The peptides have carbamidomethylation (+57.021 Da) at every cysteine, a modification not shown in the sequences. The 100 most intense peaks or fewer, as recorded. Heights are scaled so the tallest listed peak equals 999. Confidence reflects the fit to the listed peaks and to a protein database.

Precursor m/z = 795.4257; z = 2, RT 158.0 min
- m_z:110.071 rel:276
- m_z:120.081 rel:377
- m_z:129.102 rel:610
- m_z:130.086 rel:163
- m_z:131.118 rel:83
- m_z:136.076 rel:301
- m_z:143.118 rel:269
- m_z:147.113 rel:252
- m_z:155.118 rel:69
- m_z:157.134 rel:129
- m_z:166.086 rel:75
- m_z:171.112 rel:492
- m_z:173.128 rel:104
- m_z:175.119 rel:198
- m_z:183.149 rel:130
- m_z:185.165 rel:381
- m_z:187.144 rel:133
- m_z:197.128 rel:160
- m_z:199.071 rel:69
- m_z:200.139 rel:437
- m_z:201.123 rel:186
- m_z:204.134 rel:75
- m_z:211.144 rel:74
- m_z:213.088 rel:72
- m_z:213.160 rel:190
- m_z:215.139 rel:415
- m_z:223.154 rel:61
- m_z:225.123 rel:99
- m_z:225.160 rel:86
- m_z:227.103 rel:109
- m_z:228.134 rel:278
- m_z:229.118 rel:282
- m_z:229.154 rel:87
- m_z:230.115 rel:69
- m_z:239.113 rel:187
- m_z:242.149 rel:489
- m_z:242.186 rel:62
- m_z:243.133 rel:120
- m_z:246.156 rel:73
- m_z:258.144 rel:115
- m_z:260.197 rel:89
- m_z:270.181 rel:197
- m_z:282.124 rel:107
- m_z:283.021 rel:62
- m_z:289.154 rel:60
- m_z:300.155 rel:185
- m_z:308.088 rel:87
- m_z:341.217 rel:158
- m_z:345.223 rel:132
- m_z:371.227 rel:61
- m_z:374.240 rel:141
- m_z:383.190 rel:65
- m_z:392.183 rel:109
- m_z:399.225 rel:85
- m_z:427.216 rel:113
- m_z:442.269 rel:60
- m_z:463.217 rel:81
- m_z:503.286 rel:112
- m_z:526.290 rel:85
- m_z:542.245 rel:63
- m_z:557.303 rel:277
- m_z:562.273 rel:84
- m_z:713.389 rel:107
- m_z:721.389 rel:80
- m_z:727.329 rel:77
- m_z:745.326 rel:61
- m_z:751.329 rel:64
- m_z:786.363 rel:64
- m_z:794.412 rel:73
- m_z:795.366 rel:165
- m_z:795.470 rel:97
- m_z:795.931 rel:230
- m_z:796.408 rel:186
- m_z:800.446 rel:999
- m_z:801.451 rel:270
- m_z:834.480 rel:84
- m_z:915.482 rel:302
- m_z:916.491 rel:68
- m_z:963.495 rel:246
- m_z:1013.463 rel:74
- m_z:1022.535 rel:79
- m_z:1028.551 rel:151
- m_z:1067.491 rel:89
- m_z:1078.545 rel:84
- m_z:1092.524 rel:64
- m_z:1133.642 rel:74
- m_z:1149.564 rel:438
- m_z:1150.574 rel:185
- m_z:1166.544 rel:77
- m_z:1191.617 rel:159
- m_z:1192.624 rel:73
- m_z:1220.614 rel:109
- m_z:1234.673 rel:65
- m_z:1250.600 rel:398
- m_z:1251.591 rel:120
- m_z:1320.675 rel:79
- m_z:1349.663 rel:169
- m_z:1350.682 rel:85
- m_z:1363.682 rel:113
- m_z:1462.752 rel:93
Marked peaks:
ion	m/z
y(1)-H2O+	129.102
y(1)-NH3+	130.086
imm(Y)	136.076
a(2)+	143.118
y(1)+	147.113
b(2)+	171.112
a(3)+	242.186
y(2)-NH3+	258.144
b(3)+	270.181
AVE internal	300.155
a(4)+	371.227
y(3)+	374.240
VEY internal	392.183
b(4)+	399.225
PSLE internal	427.216
AVEY internal	463.217
y(4)+	503.286
PSLEV internal	526.290
y(7)+	800.446
y(7)+ 13C	801.451
y(8)+	915.482
y(8)+ 13C	916.491
y(9)+	1028.551
y(10)+	1191.617
y(10)+ 13C	1192.624
y(11)+	1320.675
Hits:
1. VAVEYLDPSLEVQK, probability 99%
Molecular formula: C72H116N16O24; Calculated monoisotopic mass: 1588.8348 Da; Precursor error: +1.3 ppm; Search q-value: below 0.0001; Source protein: Mitotic checkpoint protein BUB3 (bub3, U3JAH9); Protein's organism: Danio rerio; Precursor neutral mass: 1588.837 Da
Probably mixed in: NLLTGEYSGVPDVAR [z=2] - y(1)+ 175.119, b(2)+ 228.134, y(2)+ 246.156, b(3)+ 341.217, y(3)+ 345.223, b(4)+ 442.269, y(5)+ 557.303, y(7)+ 713.389, y(9)+ 963.495, y(10)+ 1092.524, y(12)+ 1250.600, y(13)+ 1363.682

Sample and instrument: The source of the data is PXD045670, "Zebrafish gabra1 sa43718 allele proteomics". Source species: Danio rerio. Conditions of this sample: material: whole brain homogenate. The peptides result from digestion with trypsin. Run on Q Exactive.